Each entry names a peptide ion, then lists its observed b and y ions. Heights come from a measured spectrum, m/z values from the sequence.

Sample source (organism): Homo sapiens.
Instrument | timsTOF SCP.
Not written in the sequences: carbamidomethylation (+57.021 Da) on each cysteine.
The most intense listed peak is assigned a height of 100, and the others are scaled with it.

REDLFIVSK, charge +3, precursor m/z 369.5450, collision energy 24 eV
234.145	43	y2
286.151	34	b2
333.213	36	y3
401.178	100	b3
446.297	48	y4
480.761	58	b8^2
514.262	44	b4
593.366	56	y5
661.330	62	b5
774.414	13	b6

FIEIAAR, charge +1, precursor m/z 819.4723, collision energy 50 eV
261.160	74	b2
317.193	71	y3
390.202	100	b3
430.277	92	y4
503.286	42	b4
574.324	98	b5
672.404	30	y6

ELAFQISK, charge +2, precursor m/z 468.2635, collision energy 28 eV
234.145	8	y2
314.171	14	b3
347.229	31	y3
475.287	19	y4
589.298	12	b5
622.356	50	y5
693.393	100	y6
702.382	16	b6
806.477	9	y7

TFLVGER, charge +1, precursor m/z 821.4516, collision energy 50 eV
361.183	45	y3
362.207	100	b3
460.251	9	y4
461.276	34	b4
518.297	43	b5
573.336	36	y5
647.340	40	b6
720.404	21	y6

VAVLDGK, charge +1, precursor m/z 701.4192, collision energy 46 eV
270.181	38	b3
319.161	39	y3
383.265	47	b4
432.245	100	y4
498.292	27	b5
531.314	26	y5
555.314	17	b6

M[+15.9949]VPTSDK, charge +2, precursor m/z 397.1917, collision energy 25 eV
262.140	32	y2
349.172	30	y3
450.219	35	y4
532.244	34	b5
547.272	100	y5
646.341	35	y6